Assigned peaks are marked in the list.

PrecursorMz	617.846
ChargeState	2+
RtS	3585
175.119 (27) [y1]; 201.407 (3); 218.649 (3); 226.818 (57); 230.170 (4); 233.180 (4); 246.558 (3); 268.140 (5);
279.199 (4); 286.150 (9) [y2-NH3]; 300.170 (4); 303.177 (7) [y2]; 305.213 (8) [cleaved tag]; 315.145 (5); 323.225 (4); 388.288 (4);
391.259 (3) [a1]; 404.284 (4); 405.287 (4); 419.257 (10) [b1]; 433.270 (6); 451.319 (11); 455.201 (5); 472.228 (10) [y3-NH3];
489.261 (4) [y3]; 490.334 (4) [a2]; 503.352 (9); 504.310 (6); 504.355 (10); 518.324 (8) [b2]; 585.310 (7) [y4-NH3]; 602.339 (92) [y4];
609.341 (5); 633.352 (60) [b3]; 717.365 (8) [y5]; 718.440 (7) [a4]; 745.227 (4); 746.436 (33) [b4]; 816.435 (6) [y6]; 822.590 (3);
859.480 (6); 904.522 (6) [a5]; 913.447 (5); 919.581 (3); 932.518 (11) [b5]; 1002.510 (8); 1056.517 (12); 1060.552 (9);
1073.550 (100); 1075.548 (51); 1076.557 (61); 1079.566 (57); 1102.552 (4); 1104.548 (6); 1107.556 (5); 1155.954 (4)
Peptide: [+304.2071]-NVDLWQR
Estimated probability: 99%
Competing matches: n/a
Mods: a TMTpro tag on the N-terminus
Elemental formula: C49[13C]7H88N14[15N]2O15
Matched intensity: 39%
Cleavages seen: 6 of 6
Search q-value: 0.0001
Observed mass: 1233.677 Da

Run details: Protease for the digest: trypsin. Which instrument? Orbitrap Fusion Lumos.